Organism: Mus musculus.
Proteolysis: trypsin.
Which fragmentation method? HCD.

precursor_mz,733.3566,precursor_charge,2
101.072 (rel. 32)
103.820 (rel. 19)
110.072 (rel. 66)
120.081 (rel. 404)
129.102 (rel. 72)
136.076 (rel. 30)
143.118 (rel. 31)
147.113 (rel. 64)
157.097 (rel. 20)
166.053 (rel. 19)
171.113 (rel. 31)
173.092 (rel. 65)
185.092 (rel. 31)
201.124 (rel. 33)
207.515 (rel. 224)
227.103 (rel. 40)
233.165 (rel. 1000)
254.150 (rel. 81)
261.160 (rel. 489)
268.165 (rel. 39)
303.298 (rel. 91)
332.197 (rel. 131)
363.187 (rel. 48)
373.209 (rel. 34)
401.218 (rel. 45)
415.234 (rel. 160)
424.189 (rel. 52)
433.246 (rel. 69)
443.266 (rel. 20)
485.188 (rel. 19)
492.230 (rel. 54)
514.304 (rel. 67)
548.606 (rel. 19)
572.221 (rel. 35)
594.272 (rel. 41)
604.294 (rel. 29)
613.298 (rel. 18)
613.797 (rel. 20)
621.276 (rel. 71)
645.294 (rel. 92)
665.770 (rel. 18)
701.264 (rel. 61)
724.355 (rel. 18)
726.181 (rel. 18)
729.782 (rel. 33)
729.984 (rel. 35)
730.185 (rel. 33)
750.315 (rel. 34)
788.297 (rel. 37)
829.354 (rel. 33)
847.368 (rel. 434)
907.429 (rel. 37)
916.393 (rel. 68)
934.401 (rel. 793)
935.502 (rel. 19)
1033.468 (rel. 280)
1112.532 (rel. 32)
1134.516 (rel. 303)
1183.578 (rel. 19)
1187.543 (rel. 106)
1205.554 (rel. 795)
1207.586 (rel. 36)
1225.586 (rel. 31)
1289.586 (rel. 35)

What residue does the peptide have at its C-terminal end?
Lysine, K.

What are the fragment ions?
233.165  a2
1205.554  y11
934.401  y8
261.160  b2
847.368  y7
120.081  immonium F
1134.516  y10
1033.468  y9
415.234  b4-H2O
332.197  b3
1187.543  y11-H2O
129.102  y1-H2O
621.276  y5
433.246  b4
916.393  y8-H2O
514.304  b5-H2O
173.092  int. AT
147.113  y1
701.264  int. PEEETD
492.230  y4
424.189  y7 2+
363.187  y3
594.272  y11-H2O 2+
227.103  int. PE
750.315  y6
829.354  y7-H2O
201.124  int. TV
185.092  int. SP
157.097  int. SP-CO
485.188  int. PEEE
724.355  precursor-H2O 2+

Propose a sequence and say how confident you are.
FIATVSPEEETDK
Probability: 99%